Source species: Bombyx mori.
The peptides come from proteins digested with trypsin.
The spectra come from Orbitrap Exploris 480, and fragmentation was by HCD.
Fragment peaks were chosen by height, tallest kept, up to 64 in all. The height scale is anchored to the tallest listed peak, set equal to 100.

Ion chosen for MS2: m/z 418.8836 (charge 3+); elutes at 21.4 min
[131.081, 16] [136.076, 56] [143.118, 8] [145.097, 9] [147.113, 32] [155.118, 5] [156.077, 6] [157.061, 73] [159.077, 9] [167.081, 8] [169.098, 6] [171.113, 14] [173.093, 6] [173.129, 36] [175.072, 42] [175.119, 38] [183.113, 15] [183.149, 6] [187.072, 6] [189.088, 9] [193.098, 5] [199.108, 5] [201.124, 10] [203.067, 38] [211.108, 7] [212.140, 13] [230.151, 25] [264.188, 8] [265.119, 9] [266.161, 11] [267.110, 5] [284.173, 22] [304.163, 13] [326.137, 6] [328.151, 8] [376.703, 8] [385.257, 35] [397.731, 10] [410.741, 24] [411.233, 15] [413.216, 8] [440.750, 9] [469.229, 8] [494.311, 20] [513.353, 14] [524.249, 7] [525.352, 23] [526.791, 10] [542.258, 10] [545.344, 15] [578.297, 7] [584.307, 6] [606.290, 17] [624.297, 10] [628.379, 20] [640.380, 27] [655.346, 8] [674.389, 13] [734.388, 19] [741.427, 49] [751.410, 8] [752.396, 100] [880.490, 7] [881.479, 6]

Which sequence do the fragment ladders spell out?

The neutral mass of the precursor (m/z 418.8836, 3+) is 1253.629 Da.

y ions in order from the C-terminus, measured from water plus a proton (19.018):
y1 147.113: +128.095 = K
y2 284.173: +137.060 = H
y3 413.216: +129.043 = E
y4 542.258: +129.042 = E
y5 655.346: +113.088 = L/I
y6 752.396: +97.050 = P
y7 880.490: +128.094 = K
Mass difference, last y ion to MH+: 374.15 = an unread stretch

Partial sequence: {374.15}KPLEEHK. Any L could be I.

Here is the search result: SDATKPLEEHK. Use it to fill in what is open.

SDAT accounts for the 374.15 gap (calc. 374.144).
Calculated mass 1253.625 Da; observed 1253.629 Da.

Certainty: high, 99%
Fragment matches:
752.40 y6+
175.07 a2+
203.07 b2+
147.11 y1+
284.17 y2+
734.39 y6-H2O+
606.29 int(PLEEH)
266.16 y2-H2O+
526.79 y9++
542.26 y4+
440.75 y7++
376.70 y6++
469.23 int(PLEE)
655.35 y5+
413.22 y3+
880.49 y7+
524.25 y4-H2O+
584.31 y10++